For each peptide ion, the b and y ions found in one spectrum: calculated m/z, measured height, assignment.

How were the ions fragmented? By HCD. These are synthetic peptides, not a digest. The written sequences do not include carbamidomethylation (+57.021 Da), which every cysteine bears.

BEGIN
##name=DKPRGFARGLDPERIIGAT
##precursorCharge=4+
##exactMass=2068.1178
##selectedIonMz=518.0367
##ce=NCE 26
#peak_mz	Relative intensity	ion
120.066	33	y1
191.103	3	y2
244.129	2	b2
248.124	1	y3
249.145	1	b4++
361.208	1	y4
366.877	2	b10+++
405.219	57	b11+++
428.748	1	y8++
464.759	1	b8++
480.585	1	b13+++
486.261	4	y9++
493.270	1	b9++
532.618	2	b14+++
549.812	1	b10++
570.313	3	b15+++
576.988	1	y16+++
607.325	16	b11++
608.008	12	b16+++
609.339	39	y17+++
627.015	29	b17+++
630.393	1	y6
650.694	100	b18+++
652.038	1	y18+++
655.852	1	b12++
720.373	1	b13++
856.489	12	y8
END

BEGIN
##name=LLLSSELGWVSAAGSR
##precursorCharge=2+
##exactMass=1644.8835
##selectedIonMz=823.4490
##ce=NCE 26
#peak_mz	Relative intensity	ion
175.119	1	y1
227.175	42	b2
262.151	2	y2
319.172	11	y3
340.259	11	b3
390.210	10	y4
427.292	7	b4
461.247	11	y5
514.324	2	b5
548.279	40	y6
610.307	2	y12++
643.366	20	b6
647.347	39	y7
710.365	10	y14++
756.450	8	b7
766.907	2	y15++
813.472	5	b8
833.426	31	y8
890.448	100	y9
999.551	5	b9
1003.532	39	y10
1098.619	4	b10
1132.575	17	y11
1185.651	1	b11
1219.607	24	y12
1306.639	36	y13
1419.723	13	y14
END

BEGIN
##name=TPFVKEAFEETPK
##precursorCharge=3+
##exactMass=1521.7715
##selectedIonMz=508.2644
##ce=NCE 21
#peak_mz	Relative intensity	ion
147.113	8	y1
199.108	27	b2
244.166	6	y2
345.213	4	y3
346.176	4	b3
351.695	3	b6++
375.687	4	y6++
387.213	10	b7++
460.747	10	b8++
474.256	9	y4
525.269	6	b9++
539.774	15	y9++
589.309	20	y10++
603.298	19	y5
640.314	5	b11++
662.843	100	y11++
702.382	4	b6
711.369	33	y12++
750.367	8	y6
773.419	10	b7
END

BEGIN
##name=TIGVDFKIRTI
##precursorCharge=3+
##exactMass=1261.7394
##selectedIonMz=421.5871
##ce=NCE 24
#peak_mz	Relative intensity	ion
132.102	1	y1
215.139	6	b2
233.150	1	y2
272.160	1	b3
315.719	1	y5++
371.229	1	b4
389.251	12	y3
389.253	12	y6++
446.766	6	y7++
486.256	1	b5
496.300	2	y8++
502.335	5	y4
515.806	1	b9++
524.811	100	y9++
581.353	11	y10++
630.430	3	y5
777.498	2	y6
874.503	1	b8
892.525	3	y7
END

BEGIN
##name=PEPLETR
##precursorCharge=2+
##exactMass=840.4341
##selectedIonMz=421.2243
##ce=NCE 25
#peak_mz	Relative intensity	ion
175.119	1	y1
227.103	37	b2
259.650	1	y4++
276.167	3	y2
308.177	35	y5++
324.155	1	b3
372.698	1	y6++
405.209	4	y3
437.239	1	b4
518.293	4	y4
566.282	1	b5
615.346	100	y5
744.389	7	y6
END

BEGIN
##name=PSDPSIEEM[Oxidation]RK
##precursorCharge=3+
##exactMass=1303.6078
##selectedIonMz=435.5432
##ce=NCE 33
#peak_mz	Relative intensity	ion
147.113	3	y1
185.092	17	b2
225.628	2	y3++
290.150	4	y4++
300.119	29	b3
303.214	2	y2
354.671	3	y5++
397.172	4	b4
411.213	5	y6++
450.249	7	y3
454.729	5	y7++
484.204	31	b5
503.255	100	y8++
560.769	13	y9++
579.292	19	y4
597.288	6	b6
604.285	31	y10++
708.334	27	y5
726.330	2	b7
821.419	8	y6
908.451	7	y7
1005.503	4	y8
END